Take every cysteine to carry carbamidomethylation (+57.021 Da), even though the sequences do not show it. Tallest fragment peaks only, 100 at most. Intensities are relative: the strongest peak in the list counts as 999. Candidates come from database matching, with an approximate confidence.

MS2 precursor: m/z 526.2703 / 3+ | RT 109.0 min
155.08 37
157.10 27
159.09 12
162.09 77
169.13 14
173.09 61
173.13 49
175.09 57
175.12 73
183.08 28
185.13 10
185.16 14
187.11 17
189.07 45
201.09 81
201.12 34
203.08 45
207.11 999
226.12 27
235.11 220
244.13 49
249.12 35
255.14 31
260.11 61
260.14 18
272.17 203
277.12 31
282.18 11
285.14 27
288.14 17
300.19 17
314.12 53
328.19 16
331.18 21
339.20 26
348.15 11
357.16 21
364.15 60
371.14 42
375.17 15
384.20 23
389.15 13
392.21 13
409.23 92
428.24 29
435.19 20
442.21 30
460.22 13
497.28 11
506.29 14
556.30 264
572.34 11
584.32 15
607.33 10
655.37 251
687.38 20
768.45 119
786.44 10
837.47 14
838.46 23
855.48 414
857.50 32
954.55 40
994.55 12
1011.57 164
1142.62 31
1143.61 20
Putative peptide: SFEAMGVSLVFHPR
Match confidence: 99%
Chemical formula: C72H109N19O19S | Error: +1.4 ppm | Intensity explained: 88% | Backbone bonds with an ion: 12 of 13 | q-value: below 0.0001 | Source protein: Oxygen-dependent coproporphyrinogen-III oxidase (hemF, Q1LQA7) | Organism: Cupriavidus metallidurans | Observed mass: 1575.789 Da
Peak identities:
157.10  int(GV)
173.09  int(EA-CO)
173.13  int(SL-CO)
175.09  int(AM-CO)
175.12  y1+
183.08  int(EA-H2O)
187.11  int(VS)
189.07  int(MG)
201.09  int(EA)
201.12  int(SL)
203.08  int(AM)
207.11  a2+
226.12  int(GVS-H2O)
235.11  b2+
244.13  int(GVS)
249.12  int(FE-CO)
255.14  y2-NH3+
260.11  int(AMG)
272.17  y2+
277.12  int(FE)
282.18  int(VSL-H2O)
285.14  int(FH)
288.14  int(MGV)
300.19  int(VSL)
328.19  y5++
348.15  int(FEA)
364.15  b3+
375.17  int(MGVS)
384.20  int(VFH)
392.21  y3-NH3+
409.23  y3+
428.24  y7++
435.19  b4+
497.28  y9-H2O++
506.29  y9++
556.30  y4+
607.33  y11++
655.37  y5+
768.45  y6+
837.47  y7-H2O+
838.46  y7-NH3+
855.48  y7+
954.55  y8+
994.55  y9-NH3+
1011.57  y9+
1142.62  y10+

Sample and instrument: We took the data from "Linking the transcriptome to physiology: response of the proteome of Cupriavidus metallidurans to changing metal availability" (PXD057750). The biological source of the sample is Cupriavidus metallidurans CH34. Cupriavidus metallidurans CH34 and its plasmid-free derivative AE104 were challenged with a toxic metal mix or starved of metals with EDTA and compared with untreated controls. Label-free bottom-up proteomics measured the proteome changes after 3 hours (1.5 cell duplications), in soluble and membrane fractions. Recorded for this sample: medium: Tris-buffered mineral salt medium with sodium gluconate. Digestion of the proteins employed trypsin. Acquisition details: instrument Orbitrap Exploris 480, fragmentation HCD.